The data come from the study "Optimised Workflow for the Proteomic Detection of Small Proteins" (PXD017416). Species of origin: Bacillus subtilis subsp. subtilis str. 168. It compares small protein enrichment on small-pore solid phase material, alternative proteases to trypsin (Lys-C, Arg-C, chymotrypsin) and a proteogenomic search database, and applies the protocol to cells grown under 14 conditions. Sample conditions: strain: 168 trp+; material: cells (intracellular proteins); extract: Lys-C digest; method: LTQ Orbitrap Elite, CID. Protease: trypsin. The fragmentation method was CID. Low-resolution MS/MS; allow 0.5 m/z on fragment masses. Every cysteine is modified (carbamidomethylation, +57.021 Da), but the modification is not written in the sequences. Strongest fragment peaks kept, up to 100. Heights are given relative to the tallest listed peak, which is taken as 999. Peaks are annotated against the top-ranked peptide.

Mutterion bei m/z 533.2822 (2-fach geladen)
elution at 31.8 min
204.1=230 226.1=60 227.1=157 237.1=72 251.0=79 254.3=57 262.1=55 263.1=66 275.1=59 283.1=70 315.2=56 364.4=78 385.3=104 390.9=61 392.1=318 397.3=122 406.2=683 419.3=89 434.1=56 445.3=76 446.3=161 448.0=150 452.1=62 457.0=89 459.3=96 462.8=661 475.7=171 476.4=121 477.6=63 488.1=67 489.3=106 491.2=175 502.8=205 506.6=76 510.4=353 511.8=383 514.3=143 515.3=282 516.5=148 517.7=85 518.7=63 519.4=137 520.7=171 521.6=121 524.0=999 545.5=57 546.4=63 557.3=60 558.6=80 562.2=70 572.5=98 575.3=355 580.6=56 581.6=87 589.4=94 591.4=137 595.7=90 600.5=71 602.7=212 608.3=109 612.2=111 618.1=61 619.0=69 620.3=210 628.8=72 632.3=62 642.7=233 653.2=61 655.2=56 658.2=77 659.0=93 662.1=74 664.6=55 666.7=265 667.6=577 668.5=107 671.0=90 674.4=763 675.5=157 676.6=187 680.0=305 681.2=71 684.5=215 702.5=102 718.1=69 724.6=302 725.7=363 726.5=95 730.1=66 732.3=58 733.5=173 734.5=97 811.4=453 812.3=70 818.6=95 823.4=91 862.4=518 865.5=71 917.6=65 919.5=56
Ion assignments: 204.1: y2 +GK | 446.3: y4 +IE | 575.3: y5 +E | 674.4: y6 +V | 811.4: y7 +H | 406.2: y7^2+ | 462.8: y8^2+ +L | 392.1: b3 +[+26.0157]-DLH | 491.2: b4 +V | 620.3: b5 +E | 733.5: b6 +I | 862.4: b7 +E | 919.5: b8 +G | 315.2: y3-18 | 557.3: y5-18 | 237.1: b2-18 | 227.1: a2 | 524.0: precursor-18^2+ | 675.5: y6 isotope | 734.5: b6 isotope | 812.3: y7 isotope
Candidates:
* [+26.0157]-DLHVEIEGK (confidence 0.80)
Precursor neutral mass: 1064.550 Da